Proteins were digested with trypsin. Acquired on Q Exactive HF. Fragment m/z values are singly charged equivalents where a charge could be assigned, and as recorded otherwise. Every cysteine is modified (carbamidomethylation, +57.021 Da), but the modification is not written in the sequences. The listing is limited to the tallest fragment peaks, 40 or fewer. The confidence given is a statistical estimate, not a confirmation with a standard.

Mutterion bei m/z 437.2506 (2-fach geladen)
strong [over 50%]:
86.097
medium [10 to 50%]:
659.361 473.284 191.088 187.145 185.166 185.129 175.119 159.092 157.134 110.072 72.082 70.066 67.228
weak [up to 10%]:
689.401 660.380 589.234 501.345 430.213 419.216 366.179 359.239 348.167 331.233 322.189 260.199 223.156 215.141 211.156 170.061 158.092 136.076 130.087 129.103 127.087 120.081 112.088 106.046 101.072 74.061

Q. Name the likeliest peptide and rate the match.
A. {"TLWNAIR": 0.90}

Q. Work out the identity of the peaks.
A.
m/z 74.061: a1
m/z 86.097: imm(L/I)
m/z 112.088: imm(R-NH3)
m/z 157.134: internal AI-CO
m/z 158.092: y1-NH3
m/z 159.092: imm(W)
m/z 175.119: y1
m/z 185.129: internal AI
m/z 187.145: a2
m/z 215.141: b2
m/z 359.239: y3
m/z 473.284: y4
m/z 659.361: y5

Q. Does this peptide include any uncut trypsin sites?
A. Zero.

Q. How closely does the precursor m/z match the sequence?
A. m/z calculated: 437.2507. Resulting error: -0.2 ppm.